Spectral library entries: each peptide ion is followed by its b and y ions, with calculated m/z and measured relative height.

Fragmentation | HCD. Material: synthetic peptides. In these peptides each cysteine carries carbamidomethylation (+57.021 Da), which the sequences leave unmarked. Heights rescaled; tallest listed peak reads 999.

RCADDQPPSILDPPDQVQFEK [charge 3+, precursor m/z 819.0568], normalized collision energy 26
147.113 17 y1
373.648 17 b6++
422.174 34 b7++
470.701 17 b8++
495.748 34 y8++
514.217 68 b9++
544.275 999 y9++
551.282 17 y4
570.759 34 b10++
601.788 34 y10++
618.230 102 b5
627.301 34 b11++
684.814 34 b12++
746.289 593 b6
843.341 34 b7
855.441 152 y15++
893.436 17 y7
990.489 135 y8
1027.426 102 b9
1087.542 694 y9
1140.510 152 b10
1202.569 203 y10
1253.594 68 b11
1315.653 68 y11
1368.621 322 b12

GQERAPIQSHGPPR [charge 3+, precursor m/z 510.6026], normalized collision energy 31
175.119 80 y1
186.087 90 b2
271.638 30 b5++
272.172 30 y2
282.156 410 y5++
320.164 270 b6++
325.672 180 y6++
369.224 260 y3
376.706 60 b7++
389.701 70 y7++
426.246 999 y4
440.735 100 b8++
471.231 40 b4
484.251 70 b9++
494.770 60 y9++
530.288 100 y10++
542.268 180 b5
552.781 100 b10++
563.305 320 y5
581.292 150 b11++
608.339 30 y11++
629.818 20 b12++
639.321 20 b6
650.337 420 y6
672.860 110 y12++
678.344 20 b13++
752.405 300 b7
778.395 140 y7
880.464 150 b8
891.480 20 y8
967.496 180 b9

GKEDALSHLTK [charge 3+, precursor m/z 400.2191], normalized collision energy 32
147.113 460 y1
186.124 539 b2
215.600 10 b4++
248.160 529 y2
249.655 250 y4++
251.119 20 b5++
293.171 190 y5++
315.166 160 b3
349.713 160 y6++
351.177 10 b7++
361.245 539 y3
385.232 120 y7++
419.706 100 b8++
430.193 160 b4
442.745 90 y8++
476.248 30 b9++
498.303 220 y4
501.230 290 b5
507.267 60 y9++
526.772 10 b10++
585.336 999 y5
614.314 70 b6
698.420 280 y6
701.346 60 b7
769.457 180 y7
838.405 40 b8
884.484 100 y8

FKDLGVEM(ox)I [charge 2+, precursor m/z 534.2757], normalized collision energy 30
132.102 819 y1
276.171 450 b2
279.137 999 y2
391.198 300 b3
395.211 300 b7++
408.180 400 y3
468.728 360 b8++
504.282 300 b4
561.303 190 b5
564.270 120 y5
660.372 709 b6
789.414 799 b7
920.476 100 y8
936.450 519 b8